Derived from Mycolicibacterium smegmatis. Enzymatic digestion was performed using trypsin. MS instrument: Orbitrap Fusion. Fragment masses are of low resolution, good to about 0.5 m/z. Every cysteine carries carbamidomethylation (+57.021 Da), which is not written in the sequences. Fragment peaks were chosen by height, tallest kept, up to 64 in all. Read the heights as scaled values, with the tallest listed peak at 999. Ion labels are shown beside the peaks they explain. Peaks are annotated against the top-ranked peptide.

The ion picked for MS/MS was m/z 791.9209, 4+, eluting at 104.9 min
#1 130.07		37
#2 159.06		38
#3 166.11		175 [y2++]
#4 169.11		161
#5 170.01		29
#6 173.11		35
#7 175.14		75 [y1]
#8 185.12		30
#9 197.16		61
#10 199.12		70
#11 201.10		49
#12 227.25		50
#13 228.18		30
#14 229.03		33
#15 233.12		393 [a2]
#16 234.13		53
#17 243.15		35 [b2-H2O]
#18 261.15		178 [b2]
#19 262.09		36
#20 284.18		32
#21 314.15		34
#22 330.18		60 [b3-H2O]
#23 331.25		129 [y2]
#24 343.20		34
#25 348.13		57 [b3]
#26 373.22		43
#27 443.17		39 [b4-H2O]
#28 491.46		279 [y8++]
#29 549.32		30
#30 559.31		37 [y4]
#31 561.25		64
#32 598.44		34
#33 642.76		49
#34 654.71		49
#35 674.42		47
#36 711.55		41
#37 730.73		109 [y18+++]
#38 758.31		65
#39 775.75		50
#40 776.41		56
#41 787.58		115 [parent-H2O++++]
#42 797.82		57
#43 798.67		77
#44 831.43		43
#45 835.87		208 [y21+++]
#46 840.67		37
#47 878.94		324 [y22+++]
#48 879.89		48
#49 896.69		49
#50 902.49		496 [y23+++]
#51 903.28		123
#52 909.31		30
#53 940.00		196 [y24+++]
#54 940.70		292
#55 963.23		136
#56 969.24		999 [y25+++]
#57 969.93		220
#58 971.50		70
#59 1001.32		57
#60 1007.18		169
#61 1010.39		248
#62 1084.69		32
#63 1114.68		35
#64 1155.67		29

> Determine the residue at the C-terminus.
The residue is arginine (R).

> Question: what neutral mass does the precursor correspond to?
That works out to 3163.654 Da: (m/z − 1.00728) × 4.

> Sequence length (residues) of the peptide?
A total of 27 residues.

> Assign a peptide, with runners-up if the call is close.
M[Oxidation]LSLAEISDRLEIQQLLVDYSTAIDRR
Estimated probability: 0.99

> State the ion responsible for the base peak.
m/z 969.24 = y25+++; the last 25 residues (SLAEISDRLEIQQLLVDYSTAIDRR), charge 3+.

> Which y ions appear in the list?
y1, y2, y4, y8, y18, y21, y22, y23, y24 and y25.

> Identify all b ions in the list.
b2 and b3.